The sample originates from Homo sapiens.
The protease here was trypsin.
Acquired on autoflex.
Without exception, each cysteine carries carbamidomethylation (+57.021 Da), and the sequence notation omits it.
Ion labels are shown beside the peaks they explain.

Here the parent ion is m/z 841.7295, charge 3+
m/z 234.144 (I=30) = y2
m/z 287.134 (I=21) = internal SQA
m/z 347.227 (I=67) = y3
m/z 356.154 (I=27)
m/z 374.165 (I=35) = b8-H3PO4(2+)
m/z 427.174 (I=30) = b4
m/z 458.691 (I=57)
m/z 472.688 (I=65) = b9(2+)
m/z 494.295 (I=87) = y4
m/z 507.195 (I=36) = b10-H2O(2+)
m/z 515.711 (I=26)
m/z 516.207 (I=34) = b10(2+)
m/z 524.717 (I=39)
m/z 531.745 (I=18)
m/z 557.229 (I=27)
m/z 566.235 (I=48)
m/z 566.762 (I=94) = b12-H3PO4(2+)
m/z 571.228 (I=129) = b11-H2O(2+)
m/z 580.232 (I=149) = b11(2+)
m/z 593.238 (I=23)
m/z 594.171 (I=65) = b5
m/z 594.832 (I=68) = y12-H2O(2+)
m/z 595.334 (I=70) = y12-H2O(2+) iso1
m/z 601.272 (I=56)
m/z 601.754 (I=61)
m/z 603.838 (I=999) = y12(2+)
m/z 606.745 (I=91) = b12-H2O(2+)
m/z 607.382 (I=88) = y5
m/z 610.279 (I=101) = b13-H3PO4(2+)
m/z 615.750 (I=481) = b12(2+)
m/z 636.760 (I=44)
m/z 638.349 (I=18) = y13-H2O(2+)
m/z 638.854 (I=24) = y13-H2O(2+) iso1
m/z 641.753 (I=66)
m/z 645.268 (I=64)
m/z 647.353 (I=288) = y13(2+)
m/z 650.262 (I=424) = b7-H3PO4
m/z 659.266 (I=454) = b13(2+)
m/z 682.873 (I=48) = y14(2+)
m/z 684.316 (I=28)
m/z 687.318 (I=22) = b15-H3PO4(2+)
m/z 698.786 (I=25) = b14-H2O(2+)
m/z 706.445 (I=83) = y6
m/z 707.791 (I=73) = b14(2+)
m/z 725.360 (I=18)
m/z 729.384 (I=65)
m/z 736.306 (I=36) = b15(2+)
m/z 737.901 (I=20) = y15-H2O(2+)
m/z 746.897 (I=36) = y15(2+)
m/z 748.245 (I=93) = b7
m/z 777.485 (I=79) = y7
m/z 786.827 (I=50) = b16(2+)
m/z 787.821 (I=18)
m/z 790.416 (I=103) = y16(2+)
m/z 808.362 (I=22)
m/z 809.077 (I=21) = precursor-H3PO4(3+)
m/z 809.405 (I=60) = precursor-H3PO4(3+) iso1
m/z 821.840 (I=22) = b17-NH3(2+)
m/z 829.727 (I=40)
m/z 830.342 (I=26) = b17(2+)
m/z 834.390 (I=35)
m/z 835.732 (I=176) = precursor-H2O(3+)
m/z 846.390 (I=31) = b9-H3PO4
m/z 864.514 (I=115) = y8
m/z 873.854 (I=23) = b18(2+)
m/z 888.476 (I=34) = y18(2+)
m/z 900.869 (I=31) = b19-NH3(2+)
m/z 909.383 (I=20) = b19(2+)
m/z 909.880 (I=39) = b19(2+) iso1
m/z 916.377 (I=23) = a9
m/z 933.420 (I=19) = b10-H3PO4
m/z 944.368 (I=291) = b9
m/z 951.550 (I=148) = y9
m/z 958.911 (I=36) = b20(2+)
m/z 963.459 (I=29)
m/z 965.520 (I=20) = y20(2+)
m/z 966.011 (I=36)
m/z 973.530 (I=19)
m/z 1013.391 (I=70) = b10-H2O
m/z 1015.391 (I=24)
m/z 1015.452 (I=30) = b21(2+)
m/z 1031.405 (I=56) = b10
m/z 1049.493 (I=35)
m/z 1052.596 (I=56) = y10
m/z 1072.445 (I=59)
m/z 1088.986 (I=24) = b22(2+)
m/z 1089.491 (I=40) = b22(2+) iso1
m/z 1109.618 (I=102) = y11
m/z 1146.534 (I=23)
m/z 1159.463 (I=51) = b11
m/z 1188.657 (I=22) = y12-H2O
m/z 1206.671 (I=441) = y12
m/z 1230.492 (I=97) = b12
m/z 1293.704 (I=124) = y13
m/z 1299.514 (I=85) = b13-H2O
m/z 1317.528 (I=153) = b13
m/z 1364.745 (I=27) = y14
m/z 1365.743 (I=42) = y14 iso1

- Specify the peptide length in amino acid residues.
  25 residues.

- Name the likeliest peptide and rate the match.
  1) SMAHS[Phospho]PGPVSQASPGTSSAVLFLSK | 98%

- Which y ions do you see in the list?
  y2, y3, y4, y5, y6, y7, y8, y9, y10, y11, y12, y13, y14, y15, y16, y18 and y20.

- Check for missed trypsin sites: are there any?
  No.